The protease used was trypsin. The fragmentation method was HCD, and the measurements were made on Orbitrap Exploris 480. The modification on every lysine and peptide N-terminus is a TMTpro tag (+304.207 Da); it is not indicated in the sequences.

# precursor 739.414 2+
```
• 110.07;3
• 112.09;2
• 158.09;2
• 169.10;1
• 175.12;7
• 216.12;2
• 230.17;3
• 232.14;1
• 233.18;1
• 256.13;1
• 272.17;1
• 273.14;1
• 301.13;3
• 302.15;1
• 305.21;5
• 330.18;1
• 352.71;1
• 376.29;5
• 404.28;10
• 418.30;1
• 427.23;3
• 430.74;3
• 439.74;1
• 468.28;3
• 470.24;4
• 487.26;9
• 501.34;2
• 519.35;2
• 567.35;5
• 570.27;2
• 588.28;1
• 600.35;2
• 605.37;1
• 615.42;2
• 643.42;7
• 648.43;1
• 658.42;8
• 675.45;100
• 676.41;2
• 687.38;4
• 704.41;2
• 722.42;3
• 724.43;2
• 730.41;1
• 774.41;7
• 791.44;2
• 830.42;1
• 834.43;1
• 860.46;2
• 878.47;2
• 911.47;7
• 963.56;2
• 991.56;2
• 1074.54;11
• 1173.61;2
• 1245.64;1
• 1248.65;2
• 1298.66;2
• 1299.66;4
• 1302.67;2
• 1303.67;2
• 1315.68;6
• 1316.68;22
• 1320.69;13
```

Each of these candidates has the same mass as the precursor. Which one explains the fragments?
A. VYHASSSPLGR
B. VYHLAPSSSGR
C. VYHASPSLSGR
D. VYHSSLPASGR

Pick D, VYHSSLPASGR. The number of matched b and y ions is 8 for A, 8 for B, 8 for C and 15 for D.

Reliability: 0.99
Fragment annotation: y_10 at 1074.54 | b_1 at 404.28 | y_5 at 487.26 | y_8 at 774.41 | y_9 at 911.47 | y_1 at 175.12 | b_2 at 567.35 | a_1 at 376.29 | whole tag at 305.21 | y_5-NH3 at 470.24 | y_7 at 687.38 | imm H at 110.07 | b_5-H2O²⁺ at 430.74 | b_3 at 704.41 | y_6 at 600.35 | b_6 at 991.56 | b_5-H2O at 860.46 | b_5 at 878.47 | a_3 at 676.41 | y_1-NH3 at 158.09 | b_4 at 791.44 | imm R-NH3 at 112.09 | a_6 at 963.56 | b_5²⁺ at 439.74 | y_3-NH3 at 302.15 | internal PAS at 256.13 | parent-H2O²⁺ at 730.41 | y_2 at 232.14